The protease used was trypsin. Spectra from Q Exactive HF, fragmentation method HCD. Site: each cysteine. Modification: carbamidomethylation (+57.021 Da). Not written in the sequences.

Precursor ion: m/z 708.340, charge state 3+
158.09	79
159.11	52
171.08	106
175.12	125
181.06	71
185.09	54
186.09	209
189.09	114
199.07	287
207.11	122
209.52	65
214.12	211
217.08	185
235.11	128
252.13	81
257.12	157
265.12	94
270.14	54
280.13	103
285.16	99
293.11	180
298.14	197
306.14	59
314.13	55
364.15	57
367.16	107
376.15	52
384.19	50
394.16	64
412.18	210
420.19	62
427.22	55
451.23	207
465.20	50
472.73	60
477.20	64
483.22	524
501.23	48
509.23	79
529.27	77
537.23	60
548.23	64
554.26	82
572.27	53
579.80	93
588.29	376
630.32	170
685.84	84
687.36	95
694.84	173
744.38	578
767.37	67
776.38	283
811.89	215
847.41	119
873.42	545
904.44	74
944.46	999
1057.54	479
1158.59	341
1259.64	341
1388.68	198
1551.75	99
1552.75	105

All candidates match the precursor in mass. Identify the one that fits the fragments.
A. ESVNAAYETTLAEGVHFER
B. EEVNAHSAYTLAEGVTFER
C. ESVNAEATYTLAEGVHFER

ESVNAAYETTLAEGVHFER, option A. Matched b and y fragment ions: 24 for A, 2 for B and 17 for C.

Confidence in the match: near certain, 99%
Annotation:
158.09: y1-17
175.12: y1
186.09: int NA
189.09: a2
199.07: b2-18
207.11: int AY-28
214.12: int VN
217.08: b2
235.11: int AY
257.12: int NAA
265.12: int YE-28
285.16: int VNA
293.11: int YE
298.14: b3-18
306.14: int AAY
364.15: int AYE
376.15: int YET-18
394.16: int YET
412.18: b4-18
420.19: int NAAY
451.23: y3
465.20: int AYET
472.73: y8(2+)
483.22: b5-18
501.23: b5
529.27: y9(2+)
554.26: b6-18
572.27: b6
579.80: y10(2+)
588.29: y4
630.32: y11(2+)
685.84: y12-18(2+)
687.36: y5
694.84: y12(2+)
744.38: y6
767.37: y13-18(2+)
776.38: y13(2+)
811.89: y14(2+)
847.41: y15(2+)
873.42: y7
904.44: y16(2+)
944.46: y8
1057.54: y9
1158.59: y10
1259.64: y11
1388.68: y12
1551.75: y13
1552.75: y13 iso1